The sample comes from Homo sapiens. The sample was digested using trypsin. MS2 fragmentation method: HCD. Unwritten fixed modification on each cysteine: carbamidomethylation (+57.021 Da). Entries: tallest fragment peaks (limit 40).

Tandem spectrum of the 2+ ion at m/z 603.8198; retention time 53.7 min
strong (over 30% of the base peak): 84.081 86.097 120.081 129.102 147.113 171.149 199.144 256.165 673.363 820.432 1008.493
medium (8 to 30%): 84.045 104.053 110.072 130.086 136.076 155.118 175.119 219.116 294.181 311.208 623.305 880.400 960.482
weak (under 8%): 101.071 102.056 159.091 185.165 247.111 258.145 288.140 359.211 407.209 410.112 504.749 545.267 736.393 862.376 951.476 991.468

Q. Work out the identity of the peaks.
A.
| m/z | ion |
|---|---|
| 84.045 | imm E-18 |
| 84.081 | imm K-17 |
| 102.056 | imm E |
| 104.053 | imm M |
| 120.081 | imm F |
| 129.102 | y1-18 |
| 130.086 | y1-17 |
| 147.113 | y1 |
| 171.149 | a2 |
| 199.144 | b2 |
| 256.165 | b3 |
| 258.145 | y2-18 |
| 288.140 | int. VGM |
| 504.749 | y9^2 |
| 673.363 | y6 |
| 820.432 | y7 |
| 951.476 | y8 |
| 991.468 | y9-17 |
| 1008.493 | y9 |

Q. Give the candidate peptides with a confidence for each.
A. VVGMFPSRGEK
Estimated probability: 99%

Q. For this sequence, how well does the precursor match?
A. theoretical_mz=603.8186; error=+2.0 ppm.